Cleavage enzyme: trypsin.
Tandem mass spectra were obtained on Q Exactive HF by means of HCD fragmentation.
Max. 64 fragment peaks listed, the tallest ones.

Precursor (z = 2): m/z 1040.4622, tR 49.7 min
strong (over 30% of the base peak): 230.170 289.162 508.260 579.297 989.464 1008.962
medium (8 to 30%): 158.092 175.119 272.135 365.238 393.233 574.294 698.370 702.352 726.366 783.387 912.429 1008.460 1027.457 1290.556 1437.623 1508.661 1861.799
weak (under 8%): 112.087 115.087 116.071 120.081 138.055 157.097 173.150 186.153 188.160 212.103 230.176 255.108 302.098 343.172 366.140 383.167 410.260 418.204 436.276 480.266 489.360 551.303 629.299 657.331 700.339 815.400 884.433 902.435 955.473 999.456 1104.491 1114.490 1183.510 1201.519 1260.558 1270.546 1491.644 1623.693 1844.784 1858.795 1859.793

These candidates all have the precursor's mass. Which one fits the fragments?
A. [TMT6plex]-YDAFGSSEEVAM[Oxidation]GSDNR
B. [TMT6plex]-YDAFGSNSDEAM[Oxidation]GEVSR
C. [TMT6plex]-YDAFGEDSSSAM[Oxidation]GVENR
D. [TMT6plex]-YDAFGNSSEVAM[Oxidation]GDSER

C
Compare the matched b and y ions: 7 for A, 6 for B, 13 for C and 7 for D.

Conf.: secure
Fragment matches: 112.087 [imm(R-NH3)]; 120.081 [imm(F)]; 157.097 [internal GV]; 158.092 [y1-NH3+]; 175.119 [y1+]; 230.170 [whole tag]; 272.135 [y2-NH3+]; 289.162 [y2+]; 302.098 [internal GED]; 365.238 [a1+]; 393.233 [b1+]; 418.204 [y3+]; 480.266 [a2+]; 508.260 [b2+]; 551.303 [a3+]; 574.294 [y5+]; 579.297 [b3+]; 657.331 [y6-CH4SO+]; 698.370 [a4+]; 726.366 [b4+]; 783.387 [b5+]; 815.400 [y8-CH4SO+]; 884.433 [a6+]; 902.435 [y9-CH4SO+]; 912.429 [b6+]; 989.464 [y10-CH4SO+]; 999.456 [a7+]; 1008.460 [precursor-CH4SO++]; 1008.962 [precursor-CH4SO++ M+1]; 1027.457 [b7+]; 1104.491 [y11-CH4SO+]; 1114.490 [b8+]; 1183.510 [b9-H2O+]; 1201.519 [b9+]; 1270.546 [b10-H2O+]; 1290.556 [y13-CH4SO+]; 1437.623 [y14-CH4SO+]; 1508.661 [y15-CH4SO+]; 1623.693 [y16-CH4SO+]